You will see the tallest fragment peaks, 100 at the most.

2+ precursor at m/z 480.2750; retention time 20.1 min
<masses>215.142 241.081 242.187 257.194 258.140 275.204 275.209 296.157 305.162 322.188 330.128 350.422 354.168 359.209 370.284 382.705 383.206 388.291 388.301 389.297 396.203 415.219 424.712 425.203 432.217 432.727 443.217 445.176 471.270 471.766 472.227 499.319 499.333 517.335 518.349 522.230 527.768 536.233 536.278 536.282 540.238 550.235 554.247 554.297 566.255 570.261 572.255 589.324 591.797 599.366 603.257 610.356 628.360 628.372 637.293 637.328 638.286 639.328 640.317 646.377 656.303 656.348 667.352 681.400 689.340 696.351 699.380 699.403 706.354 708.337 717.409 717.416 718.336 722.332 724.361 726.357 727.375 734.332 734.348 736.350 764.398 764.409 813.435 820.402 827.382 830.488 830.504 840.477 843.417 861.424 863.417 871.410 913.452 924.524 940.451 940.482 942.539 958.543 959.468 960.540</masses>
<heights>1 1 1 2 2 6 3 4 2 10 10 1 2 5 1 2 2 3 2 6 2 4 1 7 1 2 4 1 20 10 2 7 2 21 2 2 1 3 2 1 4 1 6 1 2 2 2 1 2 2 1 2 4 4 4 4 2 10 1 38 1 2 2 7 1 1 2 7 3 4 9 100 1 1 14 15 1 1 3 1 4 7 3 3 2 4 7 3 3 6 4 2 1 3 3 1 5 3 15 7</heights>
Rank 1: ELAEEIKK
Assignment confidence: 99%
Elemental formula: C42H74N10O15
Measured neutral mass: 958.535 Da
Peak assignments: 275.209 -> y(2), 388.291 -> y(3), 517.335 -> y(4), 646.377 -> y(5), 717.416 -> y(6), 359.209 -> y(6)²⁺, 830.504 -> y(7), 443.217 -> b(4), 572.255 -> b(5), 813.435 -> b(7), 370.284 -> y(3)-H2O, 499.319 -> y(4)-H2O, 628.372 -> y(5)-H2O, 699.403 -> y(6)-H2O, 296.157 -> b(3)-H2O, 425.203 -> b(4)-H2O, 554.247 -> b(5)-H2O, 215.142 -> a(2), 415.219 -> a(4), 471.270 -> precursor-H2O²⁺, 471.766 -> precursor-NH3²⁺, 242.187 -> internal IK, 330.128 -> internal AEE

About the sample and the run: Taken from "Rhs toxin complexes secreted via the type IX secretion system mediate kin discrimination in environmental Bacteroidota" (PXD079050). Source organism: Chryseobacterium nematophagum. Experimental condition: material: culture supernatant (secreted proteins); time: overnight culture; extract: TCA precipitation. Proteins were digested with trypsin. The mass spectrometer was timsTOF HT.